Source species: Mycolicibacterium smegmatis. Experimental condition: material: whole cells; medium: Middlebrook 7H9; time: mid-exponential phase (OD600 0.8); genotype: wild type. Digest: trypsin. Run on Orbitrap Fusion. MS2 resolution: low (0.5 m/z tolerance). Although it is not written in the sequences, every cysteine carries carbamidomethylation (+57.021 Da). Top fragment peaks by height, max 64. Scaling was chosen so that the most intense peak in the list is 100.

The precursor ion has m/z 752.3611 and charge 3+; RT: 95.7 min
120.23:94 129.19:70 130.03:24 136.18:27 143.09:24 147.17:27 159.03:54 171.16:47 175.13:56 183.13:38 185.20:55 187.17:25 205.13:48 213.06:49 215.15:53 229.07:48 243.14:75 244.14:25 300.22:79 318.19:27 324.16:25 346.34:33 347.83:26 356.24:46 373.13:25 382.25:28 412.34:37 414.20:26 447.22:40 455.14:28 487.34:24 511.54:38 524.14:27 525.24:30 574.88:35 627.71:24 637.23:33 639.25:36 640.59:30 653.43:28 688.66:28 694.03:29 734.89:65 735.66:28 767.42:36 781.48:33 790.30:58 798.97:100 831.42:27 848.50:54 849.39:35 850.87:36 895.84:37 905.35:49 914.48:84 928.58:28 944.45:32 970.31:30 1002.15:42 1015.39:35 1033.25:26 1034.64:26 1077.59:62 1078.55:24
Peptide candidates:
* FGIELVECTEYFKDTTFR (confidence 0.99)
Mods: only the fixed ones; Chemical formula: C103H151N23O32S; Calculated mass: 2254.0616 Da; Bond coverage: 11 of 17; Precursor neutral mass: 2254.061 Da; Residues the ladder does not order: F1-G2, E7-T9, D14-F17
Matched peaks:
175.13  y1
639.25  y5
767.42  y6
914.48  y7
1077.59  y8
798.97  y12++
848.50  y13++
905.35  y14++
205.13  b2
318.19  b3
447.22  b4
525.24  b9++
187.17  b2-H2O
300.22  b3-H2O
120.23  immonium F
136.18  immonium Y
1078.55  y8 isotope